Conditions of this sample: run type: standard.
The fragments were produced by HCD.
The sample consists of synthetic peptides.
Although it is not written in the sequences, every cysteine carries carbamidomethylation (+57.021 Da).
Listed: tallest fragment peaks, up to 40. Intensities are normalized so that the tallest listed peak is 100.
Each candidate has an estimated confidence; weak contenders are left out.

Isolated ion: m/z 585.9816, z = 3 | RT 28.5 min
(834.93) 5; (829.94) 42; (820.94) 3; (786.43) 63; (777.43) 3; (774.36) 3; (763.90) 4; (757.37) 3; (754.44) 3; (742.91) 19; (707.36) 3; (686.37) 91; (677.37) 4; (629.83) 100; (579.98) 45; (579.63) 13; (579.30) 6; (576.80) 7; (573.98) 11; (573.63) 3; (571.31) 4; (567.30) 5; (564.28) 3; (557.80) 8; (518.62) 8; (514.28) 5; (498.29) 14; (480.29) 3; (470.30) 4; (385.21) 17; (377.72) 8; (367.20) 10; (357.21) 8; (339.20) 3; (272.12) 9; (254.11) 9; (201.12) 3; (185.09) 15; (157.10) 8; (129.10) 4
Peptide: PSSILSGSSSVPATPGRR (0.90)
Modifications: none
Bonds covered: 8 of 17
Neutral mass: 1754.923 Da
Order not fixed by the main ion series: S6-G7, S9-V11, P12-R18
Fragment assignments: 157.10 = a2, 185.09 = b2, 201.12 = internal-SI, 254.11 = b3-18, 272.12 = b3, 357.21 = a4, 367.20 = b4-18, 377.72 = y7^2+, 385.21 = b4, 470.30 = a5, 480.29 = b5-18, 498.29 = b5, 514.28 = y10^2+, 557.80 = y11^2+, 579.98 = precursor-18^3+, 629.83 = y13^2+, 677.37 = y14-18^2+, 686.37 = y14^2+, 742.91 = y15^2+, 754.44 = y7, 777.43 = y16-18^2+, 786.43 = y16^2+, 820.94 = y17-18^2+, 829.94 = y17^2+